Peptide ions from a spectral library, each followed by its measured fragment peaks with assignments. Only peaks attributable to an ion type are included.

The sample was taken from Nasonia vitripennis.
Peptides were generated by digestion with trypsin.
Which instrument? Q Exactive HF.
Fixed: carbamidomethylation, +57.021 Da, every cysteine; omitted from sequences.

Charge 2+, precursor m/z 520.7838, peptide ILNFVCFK
72.081 : 15 (imm V)
84.081 : 8 (imm K-17)
86.097 : 100 (imm L/I)
87.056 : 4 (imm N)
120.081 : 15 (imm F)
129.102 : 11 (y1-18)
130.086 : 4 (y1-17)
147.112 : 7 (y1)
199.180 : 37 (a2)
227.175 : 13 (b2)
228.135 : 2 (internal-LN)
234.124 : 3 (internal-NF-28)
262.120 : 3 (internal-NF)
294.183 : 4 (y2)
341.218 : 2 (b3)
361.186 : 5 (internal-NFV)
454.211 : 14 (y3)
553.278 : 7 (y4)
700.344 : 6 (y5)
797.371 : 3 (y6-17)
814.390 : 18 (y6)
927.467 : 4 (y7)
Est. probability: 99%

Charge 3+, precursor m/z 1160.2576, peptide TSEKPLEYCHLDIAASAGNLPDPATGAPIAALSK
300.118 : 4 (b3-18)
318.127 : 3 (b3)
347.229 : 3 (y3)
418.265 : 4 (y4)
446.224 : 3 (b4)
489.302 : 5 (y5)
548.819 : 8 (y12^2)
654.859 : 7 (y14^2)
699.439 : 21 (y7)
711.407 : 3 (y15^2)
737.336 : 8 (b12^2)
770.479 : 4 (y8)
785.397 : 4 (b7)
793.882 : 6 (b13^2)
827.497 : 9 (y9)
829.389 : 7 (b14^2)
864.918 : 8 (b15^2)
899.427 : 5 (b16-18^2)
908.431 : 4 (b16^2)
928.549 : 10 (y10)
934.947 : 5 (b17-18^2)
943.955 : 3 (b17^2)
944.449 : 6 (b17^2 isotope)
972.465 : 6 (b18^2)
1020.977 : 3 (b19-17^2)
1029.480 : 23 (b19^2)
1077.013 : 4 (b20-18^2)
1077.522 : 7 (b20-17^2)
1086.024 : 33 (b20^2)
1096.633 : 57 (y12)
1183.559 : 3 (b22-17^2)
1192.066 : 5 (b22^2)
1211.660 : 6 (y13)
1290.700 : 4 (y14-18)
1308.713 : 100 (y14)
1358.640 : 4 (b11)
1421.798 : 5 (y15)
1473.667 : 5 (b12)
1517.272 : 3 (y30^2)
1535.848 : 3 (y16)
1586.745 : 8 (b13)
1592.859 : 8 (y17)
1657.781 : 5 (b14)
1663.885 : 3 (y18)
1728.819 : 7 (b15)
1750.910 : 4 (y19)
2057.961 : 3 (b19)
2171.048 : 8 (b20)
Est. probability: 99%